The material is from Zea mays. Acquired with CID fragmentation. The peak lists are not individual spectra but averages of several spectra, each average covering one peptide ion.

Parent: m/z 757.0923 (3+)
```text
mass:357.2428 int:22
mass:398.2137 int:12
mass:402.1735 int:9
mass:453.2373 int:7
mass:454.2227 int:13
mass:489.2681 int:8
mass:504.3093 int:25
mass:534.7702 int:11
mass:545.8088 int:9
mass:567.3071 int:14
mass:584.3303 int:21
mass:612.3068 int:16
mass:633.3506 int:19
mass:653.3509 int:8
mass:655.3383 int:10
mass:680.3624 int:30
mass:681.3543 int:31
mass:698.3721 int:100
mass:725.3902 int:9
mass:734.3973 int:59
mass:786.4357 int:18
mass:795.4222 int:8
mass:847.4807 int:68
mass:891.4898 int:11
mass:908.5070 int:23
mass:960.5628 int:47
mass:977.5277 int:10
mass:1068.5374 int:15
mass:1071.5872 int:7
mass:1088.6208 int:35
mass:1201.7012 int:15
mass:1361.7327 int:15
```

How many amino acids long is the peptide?
Peptide length = 20 residues.

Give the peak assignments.
357.2428 -> y(3), 402.1735 -> internal-C(cam)IQ, 453.2373 -> b(5)-H2O, 454.2227 -> b(5)-NH3, 504.3093 -> y(4), 567.3071 -> b(6)-NH3, 584.3303 -> b(6), 612.3068 -> internal-PLC(cam)IQ, 633.3506 -> y(5), 680.3624 -> b(7)-H2O, 698.3721 -> b(7), 725.3902 -> internal-PLC(cam)IQL, 734.3973 -> y(6), 786.4357 -> y(13)++, 795.4222 -> b(8), 847.4807 -> y(7), 891.4898 -> b(9)-NH3, 908.5070 -> b(9), 960.5628 -> y(8), 1068.5374 -> b(10), 1071.5872 -> y(9)-NH3, 1088.6208 -> y(9), 1201.7012 -> y(10), 1361.7327 -> y(11)

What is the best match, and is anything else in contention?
{"QTIAGLNPLC(cam)IQLLTEFPIK": 0.99}

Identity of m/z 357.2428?
At m/z 357.2428: y(3), corresponding to the last 3 residues (PIK), charge 1+.

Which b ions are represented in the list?
b6, b7, b8, b9 and b10.

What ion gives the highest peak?
m/z 698.3721 is assigned as b(7), that is, the first 7 residues (QTIAGLN), charge 1+.

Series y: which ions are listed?
y3, y4, y5, y6, y7, y8, y9, y10, y11 and y13.